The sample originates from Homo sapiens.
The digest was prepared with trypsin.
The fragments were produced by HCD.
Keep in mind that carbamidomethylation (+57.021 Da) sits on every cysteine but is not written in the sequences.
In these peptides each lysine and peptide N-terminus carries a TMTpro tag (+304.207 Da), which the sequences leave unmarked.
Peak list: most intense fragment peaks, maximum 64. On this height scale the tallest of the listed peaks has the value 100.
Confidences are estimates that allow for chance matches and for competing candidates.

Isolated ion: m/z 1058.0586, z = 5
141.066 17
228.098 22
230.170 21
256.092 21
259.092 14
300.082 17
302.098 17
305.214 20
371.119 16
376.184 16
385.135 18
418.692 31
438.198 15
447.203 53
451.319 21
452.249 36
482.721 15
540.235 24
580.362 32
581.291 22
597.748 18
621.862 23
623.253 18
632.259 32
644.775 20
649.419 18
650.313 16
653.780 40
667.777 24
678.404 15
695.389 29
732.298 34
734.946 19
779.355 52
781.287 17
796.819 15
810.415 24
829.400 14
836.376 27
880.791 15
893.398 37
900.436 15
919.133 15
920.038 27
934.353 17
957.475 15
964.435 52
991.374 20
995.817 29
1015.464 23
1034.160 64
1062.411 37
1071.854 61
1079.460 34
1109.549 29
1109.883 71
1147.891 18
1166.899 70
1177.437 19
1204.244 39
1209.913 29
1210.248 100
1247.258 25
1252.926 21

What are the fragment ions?
y1 = 451.32, y2 = 580.36, y3 = 695.39, y4 = 810.42, y5²⁺ = 621.86, y6²⁺ = 678.40, y7²⁺ = 734.95, y10²⁺ = 920.04, y17³⁺ = 880.79, y18³⁺ = 919.13, y19³⁺ = 957.48, y20³⁺ = 995.82, y21³⁺ = 1034.16, y22³⁺ = 1071.85, y23³⁺ = 1109.55, y24³⁺ = 1147.89, y25³⁺ = 1166.90, y26³⁺ = 1209.91, y27³⁺ = 1252.93, b1 = 452.25, b2 = 581.29, b5 = 934.35, b6 = 991.37, b7 = 1062.41, b8 = 1177.44, b3-H3PO4 = 650.31, b4-H3PO4 = 779.36, b5-H3PO4 = 836.38, b6-H3PO4 = 893.40, b7-H3PO4 = 964.44, b8-H3PO4 = 1079.46, internal-EE = 259.09, internal-ADD = 302.10, tag ion = 305.21, y23³⁺ iso1 = 1109.88, y26³⁺ iso1 = 1210.25

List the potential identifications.
M[+15.9949]ES[+79.9663]EGGADDS[+79.9663]AEEGDLLDDDDNEDRGDDQLELIKDDEK
How sure: 99%

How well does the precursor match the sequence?
Calculated m/z 1058.0590 implies an error of -0.4 ppm.

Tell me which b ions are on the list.
b1, b2, b5, b6, b7 and b8.